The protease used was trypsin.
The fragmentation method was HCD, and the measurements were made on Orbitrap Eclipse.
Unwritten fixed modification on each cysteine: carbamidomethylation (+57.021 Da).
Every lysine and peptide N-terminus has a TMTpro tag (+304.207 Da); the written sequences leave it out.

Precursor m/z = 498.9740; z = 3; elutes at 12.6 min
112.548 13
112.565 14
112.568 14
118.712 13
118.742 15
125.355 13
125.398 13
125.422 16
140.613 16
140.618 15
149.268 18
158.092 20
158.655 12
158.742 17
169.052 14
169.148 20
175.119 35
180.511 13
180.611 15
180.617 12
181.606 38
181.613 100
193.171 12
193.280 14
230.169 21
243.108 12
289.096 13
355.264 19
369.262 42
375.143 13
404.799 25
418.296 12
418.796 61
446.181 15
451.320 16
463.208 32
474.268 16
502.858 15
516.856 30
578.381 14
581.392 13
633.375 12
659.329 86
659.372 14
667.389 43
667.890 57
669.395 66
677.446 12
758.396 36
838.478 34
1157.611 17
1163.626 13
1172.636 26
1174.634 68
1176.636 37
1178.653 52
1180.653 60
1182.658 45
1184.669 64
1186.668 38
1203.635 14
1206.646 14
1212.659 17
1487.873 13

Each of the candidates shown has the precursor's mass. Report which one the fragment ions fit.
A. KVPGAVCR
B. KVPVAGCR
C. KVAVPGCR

KVPVAGCR, choice B. Totals of matched b and y ions: 5 for A, 7 for B and 5 for C.

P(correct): 95%
Annotated peaks:
175.119: y(1) +R
463.208: y(4) +AGC
659.329: y(6) +PV
758.396: y(7) +V
369.262: b(1)++ +K
418.796: b(2)++ +V
516.856: b(4)++ +PV
158.092: y(1)-NH3
375.143: y(3)-NH3
446.181: y(4)-NH3
289.096: AGC internal